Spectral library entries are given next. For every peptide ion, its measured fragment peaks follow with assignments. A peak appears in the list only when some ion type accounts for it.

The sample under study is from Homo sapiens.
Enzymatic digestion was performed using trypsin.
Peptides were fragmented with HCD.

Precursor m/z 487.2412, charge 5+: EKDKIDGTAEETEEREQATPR
173.093|5(int TA) 175.120|9(y1) 201.088|7(int AE) 240.136|9(b2-H2O) 255.147|7(y2-NH3) 272.173|29(y2) 373.222|11(y3) 429.236|14(y7++)
435.225|6(b8-H2O++) 444.263|8(y4) 470.742|18(b9-H2O++) 479.748|6(b9++) 483.257|5(b4-H2O) 483.837|6(parent-NH3^5) 484.754|11(y8-H2O++) 493.757|82(y8++)
535.268|13(b10-H2O++) 544.272|16(b10++) 549.273|22(y9-H2O++) 558.279|100(y9++) 599.793|16(b11-H2O++) 608.802|86(y10++) 664.319|25(y11-H2O++) 673.324|18(y11++)
701.359|5(y6) 728.844|7(y12-H2O++) 958.487|5(b9)
Probability: 0.99